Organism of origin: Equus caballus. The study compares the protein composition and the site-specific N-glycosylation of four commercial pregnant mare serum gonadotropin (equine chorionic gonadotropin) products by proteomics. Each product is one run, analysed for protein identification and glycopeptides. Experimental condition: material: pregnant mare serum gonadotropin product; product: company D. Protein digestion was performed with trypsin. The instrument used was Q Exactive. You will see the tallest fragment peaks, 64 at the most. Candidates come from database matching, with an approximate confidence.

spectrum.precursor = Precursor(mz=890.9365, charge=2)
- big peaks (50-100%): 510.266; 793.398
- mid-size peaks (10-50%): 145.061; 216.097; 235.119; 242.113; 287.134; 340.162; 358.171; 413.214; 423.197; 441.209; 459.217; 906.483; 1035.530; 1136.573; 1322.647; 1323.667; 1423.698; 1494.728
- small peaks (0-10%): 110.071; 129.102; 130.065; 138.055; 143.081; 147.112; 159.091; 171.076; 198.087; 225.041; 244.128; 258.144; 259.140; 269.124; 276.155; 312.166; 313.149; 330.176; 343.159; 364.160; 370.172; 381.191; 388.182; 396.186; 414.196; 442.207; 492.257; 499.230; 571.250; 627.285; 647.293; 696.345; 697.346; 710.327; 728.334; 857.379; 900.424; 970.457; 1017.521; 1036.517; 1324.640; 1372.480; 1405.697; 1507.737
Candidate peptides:
  SGAAATWTELPWPHEK	0.99
PTMs: none | Chemical formula: C82H117N21O24 | Calculated mass: 1779.8580 Da | Error: +0.2 ppm | Matched intensity: 84% | Residues whose order the peaks leave open: S1-G2
Matched peaks: y1 = 147.112, y2 = 276.155, y3 = 413.214, y4 = 510.266, y5 = 696.345, y6 = 793.398, y7 = 906.483, y8 = 1035.530, y9 = 1136.573, y10 = 1322.647, y11 = 1423.698, y12 = 1494.728, b2 = 145.061, b3 = 216.097, b4 = 287.134, b5 = 358.171, b6 = 459.217, y1-H2O = 129.102, y2-H2O = 258.144, y3-NH3 = 396.186, y4-H2O = 492.257, y8-H2O = 1017.521, y11-H2O = 1405.697, b3-H2O = 198.087, b4-H2O = 269.124, b5-H2O = 340.162, b6-H2O = 441.209, b7-H2O = 627.285, b8-H2O = 728.334, b9-H2O = 857.379, b10-H2O = 970.457, a4 = 259.140, a5 = 330.176, internal AA = 143.081, internal PH = 235.119, internal AAT = 244.128, internal PHE = 364.160, internal PWP = 381.191, internal PWPHE = 647.293, imm(H) = 110.071, imm(W) = 159.091